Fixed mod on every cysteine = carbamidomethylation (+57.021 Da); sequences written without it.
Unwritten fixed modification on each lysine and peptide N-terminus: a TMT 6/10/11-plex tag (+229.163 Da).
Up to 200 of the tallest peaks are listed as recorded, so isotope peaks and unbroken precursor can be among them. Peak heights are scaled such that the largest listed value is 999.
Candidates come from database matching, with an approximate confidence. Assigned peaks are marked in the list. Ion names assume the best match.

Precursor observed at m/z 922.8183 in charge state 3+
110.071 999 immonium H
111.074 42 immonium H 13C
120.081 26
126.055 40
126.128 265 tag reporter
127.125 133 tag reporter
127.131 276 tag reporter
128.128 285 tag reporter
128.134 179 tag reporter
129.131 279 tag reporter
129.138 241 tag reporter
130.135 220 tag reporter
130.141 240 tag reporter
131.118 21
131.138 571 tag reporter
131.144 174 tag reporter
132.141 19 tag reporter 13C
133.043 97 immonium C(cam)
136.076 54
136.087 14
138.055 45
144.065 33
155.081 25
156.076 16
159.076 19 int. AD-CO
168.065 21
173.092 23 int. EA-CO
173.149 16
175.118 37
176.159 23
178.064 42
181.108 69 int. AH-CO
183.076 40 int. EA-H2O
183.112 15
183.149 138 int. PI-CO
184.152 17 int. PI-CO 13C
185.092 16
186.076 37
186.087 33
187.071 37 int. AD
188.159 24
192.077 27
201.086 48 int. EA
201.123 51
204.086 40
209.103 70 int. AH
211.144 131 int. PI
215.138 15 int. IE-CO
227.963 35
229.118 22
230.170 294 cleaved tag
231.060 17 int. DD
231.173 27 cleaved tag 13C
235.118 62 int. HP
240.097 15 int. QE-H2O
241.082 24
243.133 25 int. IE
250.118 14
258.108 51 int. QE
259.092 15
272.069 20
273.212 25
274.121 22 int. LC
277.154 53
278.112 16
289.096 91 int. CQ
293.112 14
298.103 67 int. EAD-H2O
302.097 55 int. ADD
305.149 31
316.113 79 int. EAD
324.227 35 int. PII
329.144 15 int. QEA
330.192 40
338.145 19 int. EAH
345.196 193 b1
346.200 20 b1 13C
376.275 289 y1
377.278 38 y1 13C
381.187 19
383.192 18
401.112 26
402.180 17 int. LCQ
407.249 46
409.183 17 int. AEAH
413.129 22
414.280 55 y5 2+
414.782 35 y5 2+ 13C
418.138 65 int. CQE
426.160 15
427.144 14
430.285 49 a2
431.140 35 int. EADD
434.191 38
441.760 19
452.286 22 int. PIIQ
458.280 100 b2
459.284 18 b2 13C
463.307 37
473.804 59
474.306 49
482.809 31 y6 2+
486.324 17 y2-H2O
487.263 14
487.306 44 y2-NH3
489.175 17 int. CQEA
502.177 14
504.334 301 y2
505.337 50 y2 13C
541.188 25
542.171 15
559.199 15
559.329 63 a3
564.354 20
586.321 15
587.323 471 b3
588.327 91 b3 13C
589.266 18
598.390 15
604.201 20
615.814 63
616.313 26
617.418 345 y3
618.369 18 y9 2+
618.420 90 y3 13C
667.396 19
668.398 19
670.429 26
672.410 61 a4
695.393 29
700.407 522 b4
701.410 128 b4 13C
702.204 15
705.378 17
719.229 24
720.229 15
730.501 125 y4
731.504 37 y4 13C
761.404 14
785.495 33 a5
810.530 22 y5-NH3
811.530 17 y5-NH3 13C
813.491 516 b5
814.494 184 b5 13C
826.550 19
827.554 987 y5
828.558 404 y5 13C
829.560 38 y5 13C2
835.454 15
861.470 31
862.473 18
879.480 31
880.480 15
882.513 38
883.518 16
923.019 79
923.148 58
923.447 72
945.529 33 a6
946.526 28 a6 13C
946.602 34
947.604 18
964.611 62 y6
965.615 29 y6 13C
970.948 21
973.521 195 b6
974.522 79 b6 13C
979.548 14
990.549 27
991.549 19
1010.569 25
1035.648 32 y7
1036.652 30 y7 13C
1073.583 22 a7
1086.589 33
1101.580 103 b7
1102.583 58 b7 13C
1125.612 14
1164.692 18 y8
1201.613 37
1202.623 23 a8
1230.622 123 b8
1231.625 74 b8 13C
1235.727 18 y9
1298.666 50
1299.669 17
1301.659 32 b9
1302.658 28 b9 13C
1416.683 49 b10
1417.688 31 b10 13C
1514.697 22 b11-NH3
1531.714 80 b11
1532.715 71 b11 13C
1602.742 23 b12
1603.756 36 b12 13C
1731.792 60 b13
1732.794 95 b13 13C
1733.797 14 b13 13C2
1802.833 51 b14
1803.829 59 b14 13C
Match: DIEILCQEADDAEAHPIIQK
P(correct): 0.99
Mods: only the fixed ones
Elemental formula: C114[13C]8H198N28[15N]2O40S
Monoisotopic mass: 2765.4311 Da
Precursor mass error: +0.7 ppm
Bond coverage: 19 of 19
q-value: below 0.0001
Measured neutral mass: 2765.433 Da
Residues the ladder does not order: none

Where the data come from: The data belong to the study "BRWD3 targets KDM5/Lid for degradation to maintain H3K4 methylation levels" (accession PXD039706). Source species: Drosophila melanogaster. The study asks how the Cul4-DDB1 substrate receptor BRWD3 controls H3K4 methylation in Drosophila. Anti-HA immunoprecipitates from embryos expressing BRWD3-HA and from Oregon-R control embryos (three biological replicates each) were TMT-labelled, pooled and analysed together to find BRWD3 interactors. Sample conditions: material: embryos; time: 18-24 h after egg laying; extract: anti-HA immunoprecipitation; mixed conditions: BRWD3-HA IP and Oregon-R control IP, 3 replicates each. Cleavage enzyme: trypsin. Fragmentation was carried out by HCD, with Orbitrap Fusion as the instrument.